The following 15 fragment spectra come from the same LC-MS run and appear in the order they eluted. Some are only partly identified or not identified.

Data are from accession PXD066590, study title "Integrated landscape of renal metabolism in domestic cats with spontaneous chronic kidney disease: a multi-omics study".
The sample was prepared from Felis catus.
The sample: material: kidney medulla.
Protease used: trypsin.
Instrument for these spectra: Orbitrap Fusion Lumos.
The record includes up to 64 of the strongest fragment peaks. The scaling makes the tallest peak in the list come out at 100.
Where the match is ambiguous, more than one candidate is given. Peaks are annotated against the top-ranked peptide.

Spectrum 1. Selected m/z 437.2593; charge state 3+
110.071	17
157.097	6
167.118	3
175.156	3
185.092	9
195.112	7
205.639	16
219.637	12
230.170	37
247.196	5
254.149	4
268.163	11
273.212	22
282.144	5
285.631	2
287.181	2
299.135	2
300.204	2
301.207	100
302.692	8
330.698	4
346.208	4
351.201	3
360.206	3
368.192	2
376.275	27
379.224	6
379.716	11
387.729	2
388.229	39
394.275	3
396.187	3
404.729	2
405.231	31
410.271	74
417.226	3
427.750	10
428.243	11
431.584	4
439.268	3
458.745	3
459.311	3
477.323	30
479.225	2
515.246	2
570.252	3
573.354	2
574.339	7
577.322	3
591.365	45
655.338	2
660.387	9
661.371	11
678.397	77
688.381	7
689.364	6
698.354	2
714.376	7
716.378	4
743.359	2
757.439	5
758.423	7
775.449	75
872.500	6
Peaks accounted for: -
ID: none found

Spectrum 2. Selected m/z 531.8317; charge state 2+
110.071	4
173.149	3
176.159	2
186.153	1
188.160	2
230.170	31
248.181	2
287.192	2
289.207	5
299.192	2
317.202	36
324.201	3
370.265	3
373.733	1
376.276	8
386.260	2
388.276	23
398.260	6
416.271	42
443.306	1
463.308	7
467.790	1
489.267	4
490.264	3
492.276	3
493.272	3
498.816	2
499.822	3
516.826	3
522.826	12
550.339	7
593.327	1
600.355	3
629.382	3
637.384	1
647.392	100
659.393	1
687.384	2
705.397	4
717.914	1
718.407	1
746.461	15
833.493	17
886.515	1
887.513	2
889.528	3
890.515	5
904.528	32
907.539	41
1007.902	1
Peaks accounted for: -
ID: no reliable match

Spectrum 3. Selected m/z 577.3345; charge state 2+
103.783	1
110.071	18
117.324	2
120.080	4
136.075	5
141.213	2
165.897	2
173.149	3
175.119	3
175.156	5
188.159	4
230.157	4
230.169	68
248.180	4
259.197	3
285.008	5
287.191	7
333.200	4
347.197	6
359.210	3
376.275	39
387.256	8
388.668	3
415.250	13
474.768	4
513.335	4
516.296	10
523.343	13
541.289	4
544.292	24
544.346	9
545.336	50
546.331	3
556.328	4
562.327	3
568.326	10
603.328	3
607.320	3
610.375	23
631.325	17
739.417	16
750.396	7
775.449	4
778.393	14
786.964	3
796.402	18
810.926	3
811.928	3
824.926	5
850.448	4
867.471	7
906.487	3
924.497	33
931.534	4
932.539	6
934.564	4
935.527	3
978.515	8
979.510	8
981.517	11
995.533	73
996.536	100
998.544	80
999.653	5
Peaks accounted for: -
ID: no confident match

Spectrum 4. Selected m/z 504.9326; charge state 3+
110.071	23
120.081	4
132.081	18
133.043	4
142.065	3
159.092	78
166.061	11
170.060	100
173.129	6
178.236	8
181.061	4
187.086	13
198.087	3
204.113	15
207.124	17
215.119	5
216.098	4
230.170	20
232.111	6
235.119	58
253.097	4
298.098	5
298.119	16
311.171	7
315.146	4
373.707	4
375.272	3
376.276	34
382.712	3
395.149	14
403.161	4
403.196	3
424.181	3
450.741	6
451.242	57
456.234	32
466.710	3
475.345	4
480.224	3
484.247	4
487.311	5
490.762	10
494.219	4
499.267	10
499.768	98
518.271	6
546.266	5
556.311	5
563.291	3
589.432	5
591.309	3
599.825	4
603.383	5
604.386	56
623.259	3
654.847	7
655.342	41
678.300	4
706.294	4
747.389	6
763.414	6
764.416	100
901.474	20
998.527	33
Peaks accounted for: -
ID: unknown

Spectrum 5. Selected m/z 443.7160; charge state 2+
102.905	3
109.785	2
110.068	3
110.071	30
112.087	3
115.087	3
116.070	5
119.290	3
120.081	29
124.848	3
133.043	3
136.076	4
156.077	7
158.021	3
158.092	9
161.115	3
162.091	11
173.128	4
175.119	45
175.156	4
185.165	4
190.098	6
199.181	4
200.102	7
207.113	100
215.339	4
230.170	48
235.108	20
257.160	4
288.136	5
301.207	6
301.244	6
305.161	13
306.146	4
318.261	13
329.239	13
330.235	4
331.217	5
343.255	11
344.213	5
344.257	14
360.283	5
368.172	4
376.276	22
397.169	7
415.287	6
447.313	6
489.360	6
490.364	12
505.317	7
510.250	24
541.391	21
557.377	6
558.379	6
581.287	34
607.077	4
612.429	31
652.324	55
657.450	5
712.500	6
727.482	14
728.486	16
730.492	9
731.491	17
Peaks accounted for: -
ID: not identified

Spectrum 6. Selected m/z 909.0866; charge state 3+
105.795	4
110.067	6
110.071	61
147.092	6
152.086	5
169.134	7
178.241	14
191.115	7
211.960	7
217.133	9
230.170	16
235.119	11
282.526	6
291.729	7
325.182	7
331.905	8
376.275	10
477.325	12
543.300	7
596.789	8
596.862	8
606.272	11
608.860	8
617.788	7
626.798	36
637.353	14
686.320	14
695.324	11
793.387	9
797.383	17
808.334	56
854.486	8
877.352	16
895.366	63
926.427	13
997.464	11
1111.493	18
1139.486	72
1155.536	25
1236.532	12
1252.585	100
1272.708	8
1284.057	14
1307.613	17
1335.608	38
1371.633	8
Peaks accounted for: -
ID: no confident match

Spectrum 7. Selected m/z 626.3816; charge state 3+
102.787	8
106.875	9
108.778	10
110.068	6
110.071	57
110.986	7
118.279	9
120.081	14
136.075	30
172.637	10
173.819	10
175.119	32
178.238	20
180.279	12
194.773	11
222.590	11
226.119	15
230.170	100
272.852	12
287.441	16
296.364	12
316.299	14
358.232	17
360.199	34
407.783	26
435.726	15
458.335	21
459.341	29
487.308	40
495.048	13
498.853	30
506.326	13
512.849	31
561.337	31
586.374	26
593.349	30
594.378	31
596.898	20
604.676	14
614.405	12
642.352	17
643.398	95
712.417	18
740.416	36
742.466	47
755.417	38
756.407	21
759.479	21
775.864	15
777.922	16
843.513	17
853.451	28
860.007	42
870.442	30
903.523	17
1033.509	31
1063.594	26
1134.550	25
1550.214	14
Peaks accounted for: -
ID: not identified

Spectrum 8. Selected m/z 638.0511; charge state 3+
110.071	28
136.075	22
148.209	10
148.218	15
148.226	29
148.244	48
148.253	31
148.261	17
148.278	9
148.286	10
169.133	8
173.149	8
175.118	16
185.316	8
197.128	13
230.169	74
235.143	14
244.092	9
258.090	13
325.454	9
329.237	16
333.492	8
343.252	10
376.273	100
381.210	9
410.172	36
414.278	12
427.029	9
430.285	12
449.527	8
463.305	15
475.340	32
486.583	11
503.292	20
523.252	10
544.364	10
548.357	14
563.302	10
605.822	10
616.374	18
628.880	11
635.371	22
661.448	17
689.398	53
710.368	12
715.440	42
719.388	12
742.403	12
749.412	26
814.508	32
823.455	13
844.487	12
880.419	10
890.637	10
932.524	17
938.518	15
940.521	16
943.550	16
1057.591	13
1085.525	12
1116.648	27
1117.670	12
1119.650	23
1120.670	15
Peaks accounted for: -
ID: not identified

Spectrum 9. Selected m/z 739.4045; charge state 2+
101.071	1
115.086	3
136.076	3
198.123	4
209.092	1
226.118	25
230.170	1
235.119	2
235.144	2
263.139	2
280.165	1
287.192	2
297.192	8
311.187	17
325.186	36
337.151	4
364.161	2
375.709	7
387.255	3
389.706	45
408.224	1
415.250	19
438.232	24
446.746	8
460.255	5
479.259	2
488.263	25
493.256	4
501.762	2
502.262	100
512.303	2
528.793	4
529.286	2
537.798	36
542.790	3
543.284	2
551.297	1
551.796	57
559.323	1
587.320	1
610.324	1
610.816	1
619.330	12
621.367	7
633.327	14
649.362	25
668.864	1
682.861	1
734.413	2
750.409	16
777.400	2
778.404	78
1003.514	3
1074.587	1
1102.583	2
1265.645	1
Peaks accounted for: -
ID: unassigned

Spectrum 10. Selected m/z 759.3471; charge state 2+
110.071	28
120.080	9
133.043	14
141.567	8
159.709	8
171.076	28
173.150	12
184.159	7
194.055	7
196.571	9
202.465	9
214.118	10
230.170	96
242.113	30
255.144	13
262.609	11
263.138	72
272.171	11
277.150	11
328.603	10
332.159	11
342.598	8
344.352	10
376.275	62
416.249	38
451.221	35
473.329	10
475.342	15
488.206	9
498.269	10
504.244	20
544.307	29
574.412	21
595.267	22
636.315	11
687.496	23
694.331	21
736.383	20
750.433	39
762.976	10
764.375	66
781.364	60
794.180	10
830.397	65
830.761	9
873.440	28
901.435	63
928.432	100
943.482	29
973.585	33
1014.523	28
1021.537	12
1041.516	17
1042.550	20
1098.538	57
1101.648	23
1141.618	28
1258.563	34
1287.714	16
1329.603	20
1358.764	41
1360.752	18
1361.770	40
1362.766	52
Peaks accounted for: 764.38 b5 | 736.38 a5 | 133.04 immonium C(cam) | 230.17 cleaved tag
ID: [TMT6plex]-TSSVC[Carbamidomethyl]SNSSGM[Oxidation]R
Estimated confidence: low
Likely co-fragmented peptide: [TMT6plex]-WQGNDIVVK[TMT6plex] (2+), giving 376.28 y1 | 475.34 y2 | 544.31 b2 | 574.41 y3 | 687.50 y4 | 830.40 b5 | 943.48 b6 | 973.59 y7 | 1042.55 b7 | 1101.65 y8 | 1141.62 b8

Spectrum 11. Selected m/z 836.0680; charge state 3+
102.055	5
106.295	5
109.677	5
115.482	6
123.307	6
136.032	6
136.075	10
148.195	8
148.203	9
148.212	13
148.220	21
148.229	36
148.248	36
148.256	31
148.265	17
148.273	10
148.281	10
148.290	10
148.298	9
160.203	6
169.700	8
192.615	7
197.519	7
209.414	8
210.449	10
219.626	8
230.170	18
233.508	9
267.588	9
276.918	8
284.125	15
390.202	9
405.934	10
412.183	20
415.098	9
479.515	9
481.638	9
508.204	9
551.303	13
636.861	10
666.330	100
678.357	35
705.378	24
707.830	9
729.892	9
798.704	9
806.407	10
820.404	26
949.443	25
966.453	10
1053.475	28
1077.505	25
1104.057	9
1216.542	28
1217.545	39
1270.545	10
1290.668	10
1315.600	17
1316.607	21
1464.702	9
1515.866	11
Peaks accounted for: -
ID: unknown

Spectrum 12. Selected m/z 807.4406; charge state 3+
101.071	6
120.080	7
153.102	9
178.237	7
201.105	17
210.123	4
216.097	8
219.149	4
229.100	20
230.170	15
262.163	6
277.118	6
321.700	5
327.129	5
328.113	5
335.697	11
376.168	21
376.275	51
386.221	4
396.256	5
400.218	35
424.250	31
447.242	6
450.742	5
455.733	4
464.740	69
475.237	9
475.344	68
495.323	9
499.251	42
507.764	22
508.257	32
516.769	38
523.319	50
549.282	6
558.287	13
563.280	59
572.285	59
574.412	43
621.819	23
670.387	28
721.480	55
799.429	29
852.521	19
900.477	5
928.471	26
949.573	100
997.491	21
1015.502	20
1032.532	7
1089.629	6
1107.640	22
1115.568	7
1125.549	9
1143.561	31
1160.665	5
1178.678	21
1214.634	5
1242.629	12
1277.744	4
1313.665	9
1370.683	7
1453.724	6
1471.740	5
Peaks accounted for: -
ID: not identified

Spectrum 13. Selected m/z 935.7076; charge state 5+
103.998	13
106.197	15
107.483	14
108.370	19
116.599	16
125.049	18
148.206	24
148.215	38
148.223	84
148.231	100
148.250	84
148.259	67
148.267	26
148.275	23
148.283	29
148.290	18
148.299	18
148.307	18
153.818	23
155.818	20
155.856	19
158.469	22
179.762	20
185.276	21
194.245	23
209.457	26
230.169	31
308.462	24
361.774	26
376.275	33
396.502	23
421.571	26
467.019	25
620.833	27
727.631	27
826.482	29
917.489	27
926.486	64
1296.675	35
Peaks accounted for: -
ID: unassigned

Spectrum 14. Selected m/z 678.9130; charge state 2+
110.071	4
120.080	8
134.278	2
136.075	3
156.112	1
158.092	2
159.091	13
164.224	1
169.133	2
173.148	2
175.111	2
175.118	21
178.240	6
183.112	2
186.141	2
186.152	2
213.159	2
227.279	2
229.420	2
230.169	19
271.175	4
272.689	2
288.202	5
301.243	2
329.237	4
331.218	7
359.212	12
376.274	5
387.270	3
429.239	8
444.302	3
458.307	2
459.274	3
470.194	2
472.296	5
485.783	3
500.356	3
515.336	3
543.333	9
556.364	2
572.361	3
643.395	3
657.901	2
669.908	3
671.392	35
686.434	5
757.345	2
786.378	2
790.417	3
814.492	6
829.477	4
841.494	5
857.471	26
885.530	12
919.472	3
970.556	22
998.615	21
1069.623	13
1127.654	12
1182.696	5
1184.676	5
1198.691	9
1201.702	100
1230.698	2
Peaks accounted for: 175.12 y1 | 288.20 y2 | 387.27 y3 | 458.31 y4 | 331.22 b1 | 444.30 b2 | 515.34 b3 | 643.40 b4 | 970.56 b7 | 1069.62 b8 | 1182.70 b9 | 158.09 y1-NH3 | 271.18 y2-NH3 | 669.91 prec-H2O++ | 230.17 cleaved tag
ID: [TMT6plex]-TLAQQQAVIR
Estimated confidence: high

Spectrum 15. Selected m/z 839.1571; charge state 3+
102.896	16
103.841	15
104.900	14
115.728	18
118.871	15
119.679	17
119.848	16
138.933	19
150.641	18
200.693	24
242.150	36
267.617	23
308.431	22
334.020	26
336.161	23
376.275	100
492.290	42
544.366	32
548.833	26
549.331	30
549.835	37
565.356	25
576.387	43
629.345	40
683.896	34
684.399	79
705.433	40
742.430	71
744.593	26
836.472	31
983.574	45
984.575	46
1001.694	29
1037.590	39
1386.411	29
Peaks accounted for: 376.28 y1 | 576.39 y3 | 705.43 y4 | 836.47 y5 | 629.35 b4 | 742.43 b5 | 983.57 b7 | 984.58 b7 isotope
ID: [TMT6plex]-AQEALLQLAQALSLMETVK[TMT6plex]
Estimated confidence: high